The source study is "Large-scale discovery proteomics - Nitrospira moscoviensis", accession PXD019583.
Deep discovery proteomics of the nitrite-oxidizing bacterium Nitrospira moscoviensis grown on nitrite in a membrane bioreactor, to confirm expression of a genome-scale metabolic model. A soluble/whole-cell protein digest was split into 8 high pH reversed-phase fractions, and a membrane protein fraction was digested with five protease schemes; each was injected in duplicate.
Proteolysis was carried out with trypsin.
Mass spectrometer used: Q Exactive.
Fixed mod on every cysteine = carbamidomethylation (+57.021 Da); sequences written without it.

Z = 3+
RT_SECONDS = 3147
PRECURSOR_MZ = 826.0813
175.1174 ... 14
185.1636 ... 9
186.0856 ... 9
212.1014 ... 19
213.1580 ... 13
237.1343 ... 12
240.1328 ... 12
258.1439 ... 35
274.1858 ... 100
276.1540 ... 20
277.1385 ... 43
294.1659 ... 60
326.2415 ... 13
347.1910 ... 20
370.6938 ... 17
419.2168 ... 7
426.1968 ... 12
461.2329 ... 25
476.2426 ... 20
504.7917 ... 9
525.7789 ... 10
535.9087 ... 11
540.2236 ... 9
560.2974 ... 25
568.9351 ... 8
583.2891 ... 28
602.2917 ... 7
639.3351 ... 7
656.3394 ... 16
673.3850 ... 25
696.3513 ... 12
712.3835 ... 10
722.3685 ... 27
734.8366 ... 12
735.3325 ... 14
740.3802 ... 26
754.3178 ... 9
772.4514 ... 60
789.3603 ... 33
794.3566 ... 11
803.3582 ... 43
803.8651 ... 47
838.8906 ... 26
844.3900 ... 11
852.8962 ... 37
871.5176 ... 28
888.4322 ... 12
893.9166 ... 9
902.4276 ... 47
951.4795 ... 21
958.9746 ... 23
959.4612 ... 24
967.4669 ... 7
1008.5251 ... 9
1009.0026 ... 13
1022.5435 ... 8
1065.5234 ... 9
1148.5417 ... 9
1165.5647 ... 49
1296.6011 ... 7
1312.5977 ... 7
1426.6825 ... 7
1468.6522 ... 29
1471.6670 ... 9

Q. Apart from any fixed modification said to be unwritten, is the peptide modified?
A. No modifications to list.

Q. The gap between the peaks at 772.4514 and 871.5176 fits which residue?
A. Taking the difference yields 99.0662, in agreement with valine (V), residue mass 99.0684.

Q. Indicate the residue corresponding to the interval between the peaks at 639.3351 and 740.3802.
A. They sit 101.0451 apart, and that matches threonine (T) (residue mass 101.0477).

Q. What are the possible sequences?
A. HRPTFTPNVDMGDHVVIVNAEK [0.99]

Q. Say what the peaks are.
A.
  185.16 int VI-CO
  186.09 int NA
  212.10 int PN
  213.16 int VI
  237.13 int HV
  258.14 y_2-H2O+
  276.15 y_2+
  277.14 b_2-NH3+
  294.17 b_2+
  347.19 y_3+
  370.69 b_6++
  419.22 b_7++
  426.20 int PNVD
  461.23 y_4+
  476.24 b_8++
  504.79 y_9++
  525.78 b_9++
  560.30 y_5+
  583.29 b_10++
  639.34 b_5+
  656.34 y_12++
  673.39 y_6+
  712.38 a_6+
  722.37 b_6-H2O+
  734.84 b_13++
  735.33 b_13++ isotope
  740.38 b_6+
  772.45 y_7+
  794.36 b_14-H2O++
  803.36 b_14++
  803.87 b_14++ isotope
  844.39 b_15-NH3++
  852.90 b_15++
  871.52 y_8+
  893.92 b_16-NH3++
  902.43 b_16++
  951.48 b_8+
  958.97 b_17++
  1008.53 b_18++
  1065.52 b_19++
  1148.54 b_10-NH3+
  1165.56 b_10+
  1296.60 b_11+
  1426.68 y_13+
  1468.65 b_13+

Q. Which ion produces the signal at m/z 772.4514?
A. m/z 772.4514 is y_7+: the last 7 residues (VIVNAEK), charge 1+.

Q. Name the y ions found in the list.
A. y2, y3, y4, y5, y6, y7, y8, y9, y12 and y13.